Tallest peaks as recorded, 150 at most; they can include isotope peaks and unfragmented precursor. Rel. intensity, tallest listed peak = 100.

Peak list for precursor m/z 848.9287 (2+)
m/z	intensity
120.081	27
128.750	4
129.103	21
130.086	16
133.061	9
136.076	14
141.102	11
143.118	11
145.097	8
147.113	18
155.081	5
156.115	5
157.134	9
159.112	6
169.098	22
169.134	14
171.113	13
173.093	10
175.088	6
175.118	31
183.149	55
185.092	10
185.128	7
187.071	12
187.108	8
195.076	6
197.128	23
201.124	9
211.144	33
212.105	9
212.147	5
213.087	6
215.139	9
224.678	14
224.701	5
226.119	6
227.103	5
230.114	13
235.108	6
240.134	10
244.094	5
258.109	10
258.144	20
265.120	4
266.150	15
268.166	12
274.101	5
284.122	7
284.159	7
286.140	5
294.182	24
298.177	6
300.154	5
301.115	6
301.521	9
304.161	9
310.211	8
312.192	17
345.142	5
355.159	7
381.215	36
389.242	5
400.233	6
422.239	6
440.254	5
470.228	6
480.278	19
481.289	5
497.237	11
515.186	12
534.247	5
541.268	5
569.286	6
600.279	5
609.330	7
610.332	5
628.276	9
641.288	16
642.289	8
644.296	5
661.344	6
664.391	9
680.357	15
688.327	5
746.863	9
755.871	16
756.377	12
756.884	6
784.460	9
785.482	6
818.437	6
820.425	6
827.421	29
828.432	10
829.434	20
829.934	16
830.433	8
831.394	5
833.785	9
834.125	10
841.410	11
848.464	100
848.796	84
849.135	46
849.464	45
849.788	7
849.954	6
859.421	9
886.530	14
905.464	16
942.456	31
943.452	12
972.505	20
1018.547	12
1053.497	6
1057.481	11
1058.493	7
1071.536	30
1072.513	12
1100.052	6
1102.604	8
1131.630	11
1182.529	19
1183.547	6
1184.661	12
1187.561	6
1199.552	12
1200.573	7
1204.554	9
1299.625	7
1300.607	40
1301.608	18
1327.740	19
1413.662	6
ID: VSPLTQEN(deam)FAEVSFK (99%)
Elemental formula: C77H117N17O26 | Monoisotopic mass: 1695.8356 Da | Matched intensity: 29% | Measured neutral mass: 1695.843 Da
Ion assignments: immonium F = 120.081 | y1-H2O+ = 129.103 | y1-NH3+ = 130.086 | y1+ = 147.113 | a2+ = 159.112 | b2-H2O+ = 169.098 | b2+ = 187.108 | b3-H2O+ = 266.150 | b3+ = 284.159 | y2+ = 294.182 | int(SPL) = 298.177 | int(AEV) = 300.154 | int(PLT) = 312.192 | y3+ = 381.215 | y4+ = 480.278 | y10++ = 600.279 | y5+ = 609.330 | y5+ M+1 = 610.332 | y6+ = 680.357 | y13-H2O++ = 746.863 | y13++ = 755.871 | y13++ M+1 = 756.377 | y13++ M+2 = 756.884 | y7+ = 827.421 | y7+ M+1 = 828.432 | y8+ = 942.456 | y8+ M+1 = 943.452 | y9-H2O+ = 1053.497 | y10-NH3+ = 1182.529 | y10+ = 1199.552 | b12-NH3+ = 1299.625 | y11+ = 1300.607 | y11+ M+1 = 1301.608 | y12+ = 1413.662

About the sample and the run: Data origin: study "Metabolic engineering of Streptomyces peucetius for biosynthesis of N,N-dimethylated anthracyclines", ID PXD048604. This sample is of Streptomyces peucetius subsp. caesius origin. Biomass lysed in SDS buffer, chloroform-methanol precipitation, RapiGest, DTT/iodoacetamide, trypsin digestion, StageTip C18 desalting; nanoLC (HSS T3 C18) on Q Exactive HF, positive DDA, MaxQuant LFQ. The proteins were cleaved with trypsin. MS2 spectra: HCD, acquired on Q Exactive HF.